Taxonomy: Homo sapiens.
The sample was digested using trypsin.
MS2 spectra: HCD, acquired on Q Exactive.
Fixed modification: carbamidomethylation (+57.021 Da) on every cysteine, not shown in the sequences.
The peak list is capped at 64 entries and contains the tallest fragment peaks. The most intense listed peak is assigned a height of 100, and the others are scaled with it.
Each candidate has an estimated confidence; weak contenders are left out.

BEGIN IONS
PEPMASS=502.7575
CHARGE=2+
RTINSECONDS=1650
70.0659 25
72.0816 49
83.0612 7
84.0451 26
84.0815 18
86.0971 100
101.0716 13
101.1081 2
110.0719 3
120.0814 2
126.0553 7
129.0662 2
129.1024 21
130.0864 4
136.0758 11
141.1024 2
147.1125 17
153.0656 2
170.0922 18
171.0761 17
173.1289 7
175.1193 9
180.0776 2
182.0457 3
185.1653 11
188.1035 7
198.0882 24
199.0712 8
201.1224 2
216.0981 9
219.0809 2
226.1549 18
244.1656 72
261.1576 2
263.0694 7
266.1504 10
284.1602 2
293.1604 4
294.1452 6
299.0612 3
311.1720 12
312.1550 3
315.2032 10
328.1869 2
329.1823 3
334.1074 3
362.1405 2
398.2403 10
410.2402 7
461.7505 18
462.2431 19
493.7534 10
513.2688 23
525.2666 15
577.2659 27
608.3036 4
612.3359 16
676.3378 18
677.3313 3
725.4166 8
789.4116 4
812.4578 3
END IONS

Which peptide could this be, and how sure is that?
QSLVDM(+15.99)APK [confident]

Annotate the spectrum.
immonium P	70.07
immonium V	72.08
immonium Q-NH3	84.05
immonium K-NH3	84.08
immonium L/I	86.10
a1	101.07
immonium K	101.11
y1-H2O	129.10
y1-NH3	130.09
y1	147.11
internal-SL-CO	173.13
a2	188.10
b2-H2O	198.09
b2-NH3	199.07
internal-SL	201.12
b2	216.10
internal-M(+15.99)A	219.08
y2-H2O	226.15
y2	244.17
internal-DM(+15.99)	263.07
b3-H2O	311.17
b3-NH3	312.16
y3	315.20
internal-LVD	328.19
b3	329.18
internal-DM(+15.99)A	334.11
internal-VDM(+15.99)	362.14
y4-CH4SO	398.24
b4-H2O	410.24
y4	462.24
precursor-H2O++	493.75
y5-CH4SO	513.27
b5-H2O	525.27
y5	577.27
y6-CH4SO	612.34
y6	676.34
y7-CH4SO	725.42
y7	789.41
y8-CH4SO	812.46

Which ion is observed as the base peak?
m/z 86.0971 represents immonium L/I, namely the immonium ion of leucine or isoleucine.

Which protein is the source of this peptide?
DNA-directed RNA polymerases I, II, and III subunit RPABC1 (POLR2E, P19388), residues 116 to 124.

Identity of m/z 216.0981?
The ion observed at m/z 216.0981 is b2. It represents the first 2 residues (QS), charge 1+.

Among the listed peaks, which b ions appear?
b2 and b3.